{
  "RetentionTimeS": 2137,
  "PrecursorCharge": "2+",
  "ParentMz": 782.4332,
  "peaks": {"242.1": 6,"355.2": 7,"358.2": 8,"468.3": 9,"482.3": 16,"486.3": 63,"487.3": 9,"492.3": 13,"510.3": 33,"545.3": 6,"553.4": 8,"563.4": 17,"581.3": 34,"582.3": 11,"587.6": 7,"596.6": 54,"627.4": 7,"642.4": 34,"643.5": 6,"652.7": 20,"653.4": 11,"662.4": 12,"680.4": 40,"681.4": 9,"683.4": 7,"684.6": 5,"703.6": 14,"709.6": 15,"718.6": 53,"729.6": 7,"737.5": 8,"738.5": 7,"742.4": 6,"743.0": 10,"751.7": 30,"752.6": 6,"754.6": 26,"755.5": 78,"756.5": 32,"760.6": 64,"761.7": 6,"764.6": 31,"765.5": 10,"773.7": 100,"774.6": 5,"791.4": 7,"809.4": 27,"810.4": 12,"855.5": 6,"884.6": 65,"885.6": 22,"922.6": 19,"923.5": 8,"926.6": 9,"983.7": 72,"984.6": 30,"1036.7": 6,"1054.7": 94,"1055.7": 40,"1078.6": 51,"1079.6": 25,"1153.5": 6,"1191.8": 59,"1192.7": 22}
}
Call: GTTIHAVELRPGGGAK
P(correct): 99%
Mods: none | Formula: C67H114N22O21 | Explained intensity: 77% | Cleavages seen: 9 of 15 | Residues whose order the peaks leave open: G1-T2, T3-I4, P11-A15
Labelled peaks: 242.1 -> b3-H2O, 355.2 -> b4-H2O, 468.3 -> y6-H2O, 482.3 -> a5, 486.3 -> y6, 487.3 -> y6 13C, 492.3 -> b5-H2O, 510.3 -> b5, 553.4 -> a6, 563.4 -> b6-H2O, 581.3 -> b6, 582.3 -> b6 13C, 596.6 -> y12^2+, 642.4 -> y7, 643.5 -> y7 13C, 662.4 -> b7-H2O, 680.4 -> b7, 681.4 -> b7 13C, 703.6 -> y14^2+, 709.6 -> b15^2+, 737.5 -> y8-H2O, 755.5 -> y8, 756.5 -> y8 13C, 773.7 -> prec-H2O^2+, 791.4 -> b8-H2O, 809.4 -> b8, 810.4 -> b8 13C, 884.6 -> y9, 885.6 -> y9 13C, 922.6 -> b9, 923.5 -> b9 13C, 983.7 -> y10, 984.6 -> y10 13C, 1036.7 -> y11-H2O, 1054.7 -> y11, 1055.7 -> y11 13C, 1078.6 -> b10, 1079.6 -> b10 13C, 1191.8 -> y12, 1192.7 -> y12 13C

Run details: Source species: Cutibacterium granulosum DSM 20700. The peptides come from proteins digested with trypsin. Instrument used: Orbitrap Fusion Lumos. Fragmentation used: CID. Fragment m/z values are accurate only to about 0.5.